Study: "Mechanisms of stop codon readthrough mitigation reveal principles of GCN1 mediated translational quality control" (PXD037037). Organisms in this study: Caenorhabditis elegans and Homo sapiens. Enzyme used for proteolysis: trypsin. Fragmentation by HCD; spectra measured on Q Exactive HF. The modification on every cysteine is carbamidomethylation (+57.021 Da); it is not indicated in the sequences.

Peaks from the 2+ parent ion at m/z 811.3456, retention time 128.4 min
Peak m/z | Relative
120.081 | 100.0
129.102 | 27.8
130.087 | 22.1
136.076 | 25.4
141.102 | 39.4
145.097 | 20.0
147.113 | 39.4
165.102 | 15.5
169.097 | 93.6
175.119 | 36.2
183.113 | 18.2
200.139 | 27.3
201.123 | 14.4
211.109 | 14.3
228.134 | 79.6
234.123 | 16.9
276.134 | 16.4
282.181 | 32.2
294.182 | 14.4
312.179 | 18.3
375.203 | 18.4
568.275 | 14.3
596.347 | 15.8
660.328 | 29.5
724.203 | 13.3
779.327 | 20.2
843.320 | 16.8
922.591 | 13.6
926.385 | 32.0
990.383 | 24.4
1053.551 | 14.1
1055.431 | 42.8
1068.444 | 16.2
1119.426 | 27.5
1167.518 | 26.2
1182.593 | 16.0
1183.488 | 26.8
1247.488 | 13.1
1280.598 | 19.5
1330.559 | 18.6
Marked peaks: 120.081 imm F, 175.119 y1, 200.139 a2, 211.109 b2-NH3, 228.134 b2, 375.203 b3, 843.320 y6, 926.385 y7-CH4SO, 990.383 y7, 1055.431 y8-CH4SO, 1068.444 b8, 1119.426 y8, 1183.488 y9-CH4SO, 1247.488 y9, 1330.559 y10-CH4SO
Rank 1: INFQEFCEM[Oxidation]MTR
Confidence in the match: 65%
Runners-up: INFQEFCEMM[Oxidation]TR (35%)